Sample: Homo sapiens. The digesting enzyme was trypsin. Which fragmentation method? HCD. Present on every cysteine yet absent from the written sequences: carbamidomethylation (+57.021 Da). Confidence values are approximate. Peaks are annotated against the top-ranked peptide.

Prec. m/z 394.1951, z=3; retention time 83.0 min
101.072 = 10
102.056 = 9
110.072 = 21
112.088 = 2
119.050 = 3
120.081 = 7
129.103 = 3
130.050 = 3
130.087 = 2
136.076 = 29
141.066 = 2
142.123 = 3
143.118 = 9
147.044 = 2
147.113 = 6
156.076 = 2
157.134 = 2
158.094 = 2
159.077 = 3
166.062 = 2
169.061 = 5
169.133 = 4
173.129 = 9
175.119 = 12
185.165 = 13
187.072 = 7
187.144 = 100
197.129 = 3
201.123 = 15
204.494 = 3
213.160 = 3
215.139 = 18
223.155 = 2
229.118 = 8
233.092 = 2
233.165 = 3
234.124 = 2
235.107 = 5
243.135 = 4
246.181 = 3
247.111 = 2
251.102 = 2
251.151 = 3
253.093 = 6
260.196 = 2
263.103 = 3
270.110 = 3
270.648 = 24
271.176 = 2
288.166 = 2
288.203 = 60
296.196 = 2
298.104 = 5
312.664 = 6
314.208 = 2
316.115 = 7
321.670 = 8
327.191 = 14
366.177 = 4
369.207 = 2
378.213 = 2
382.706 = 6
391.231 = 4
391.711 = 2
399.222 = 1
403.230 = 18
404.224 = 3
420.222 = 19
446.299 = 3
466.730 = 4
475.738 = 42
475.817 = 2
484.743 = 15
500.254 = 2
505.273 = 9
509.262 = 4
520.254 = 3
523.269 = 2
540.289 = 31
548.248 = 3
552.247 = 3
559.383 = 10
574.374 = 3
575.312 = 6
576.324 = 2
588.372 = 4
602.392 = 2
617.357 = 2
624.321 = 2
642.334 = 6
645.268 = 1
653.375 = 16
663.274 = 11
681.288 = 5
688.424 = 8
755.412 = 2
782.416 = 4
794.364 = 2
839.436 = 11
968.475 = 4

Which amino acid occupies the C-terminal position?
Arginine (R).

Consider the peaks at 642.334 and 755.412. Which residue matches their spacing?
Observed 113.078, residue mass 113.084, matched to leucine or isoleucine (L/I).

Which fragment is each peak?
175.119 y1 +R | 404.224 y4 +AGT | 505.273 y5 +T | 642.334 y6 +H | 321.670 y6^2 | 755.412 y7 +L | 378.213 y7^2 | 509.262 y9^2 +DF | 158.094 y1-17 | 624.321 y6-18 | 312.664 y6-18^2 | 369.207 y7-18^2 | 500.254 y9-18^2 | 251.102 a2 | 110.072 Imm-H | 112.088 Imm-R-17 | 120.081 Imm-F | 136.076 Imm-Y

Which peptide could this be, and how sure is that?
* YDFLHTAGTR (0.99)
Looks chimeric with: TLEGELHDLR (3+, m/z 394.87): 215.139 b2 | 288.203 y2 | 403.230 y3 | 540.289 y4 | 653.375 y5 | 782.416 y6 | 839.436 y7 | 968.475 y8